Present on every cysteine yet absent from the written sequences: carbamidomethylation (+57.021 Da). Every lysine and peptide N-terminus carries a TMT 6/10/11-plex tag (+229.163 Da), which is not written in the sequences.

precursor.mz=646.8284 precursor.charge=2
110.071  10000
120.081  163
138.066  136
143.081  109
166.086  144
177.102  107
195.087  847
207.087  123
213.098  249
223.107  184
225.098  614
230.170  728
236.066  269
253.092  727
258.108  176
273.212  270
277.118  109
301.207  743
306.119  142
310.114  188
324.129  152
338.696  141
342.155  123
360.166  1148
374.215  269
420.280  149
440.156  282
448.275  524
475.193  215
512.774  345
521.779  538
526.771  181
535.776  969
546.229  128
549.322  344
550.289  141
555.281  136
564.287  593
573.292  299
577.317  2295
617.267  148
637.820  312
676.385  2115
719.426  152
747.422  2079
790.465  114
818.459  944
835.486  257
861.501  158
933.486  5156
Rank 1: AFEVAADHGF 0.99
Elemental formula: C57[13C]4H86N13[15N]O17
Calculated monoisotopic mass: 1291.6400 Da
Precursor error: +1.7 ppm
Matched intensity: 91%
Bonds covered: 9 of 9
Source protein: Uncharacterized protein (NEMVEDRAFT_v1g207973, A7S7G4)
Neutral mass: 1291.642 Da
Termini: one end was not made by the enzyme
Order not shown by the fragments: none
Labelled peaks: imm. H at 110.071, b7 at 933.486, b3 at 577.317, b4 at 676.385, b5 at 747.422, y3 at 360.166, b8²⁺ at 535.776, b6 at 818.459, int(HG) at 195.087, b1 at 301.207, intact tag at 230.170, int(DH) at 253.092, int(DH-CO) at 225.098, b9²⁺ at 564.287, b2 at 448.275, a3 at 549.322, precursor-H2O²⁺ at 637.820, a1 at 273.212, y4 at 475.193, int(DHG) at 310.114, y2 at 223.107, b8-H2O²⁺ at 526.771, int(AAD) at 258.108, imm. F at 120.081, int(ADH) at 324.129, a5 at 719.426, a2 at 420.280, y6 at 617.267, y1 at 166.086, b9-H2O²⁺ at 555.281, y5 at 546.229, y3-H2O at 342.155, a6 at 790.465, int(FE) at 277.118, int(AA) at 143.081

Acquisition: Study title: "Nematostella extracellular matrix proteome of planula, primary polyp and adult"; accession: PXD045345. Sample origin: Nematostella vectensis. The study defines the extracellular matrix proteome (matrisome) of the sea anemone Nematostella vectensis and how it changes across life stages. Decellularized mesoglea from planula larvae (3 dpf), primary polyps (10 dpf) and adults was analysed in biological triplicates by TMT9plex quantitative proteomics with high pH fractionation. Digestion: trypsin. Spectrometer: Q Exactive.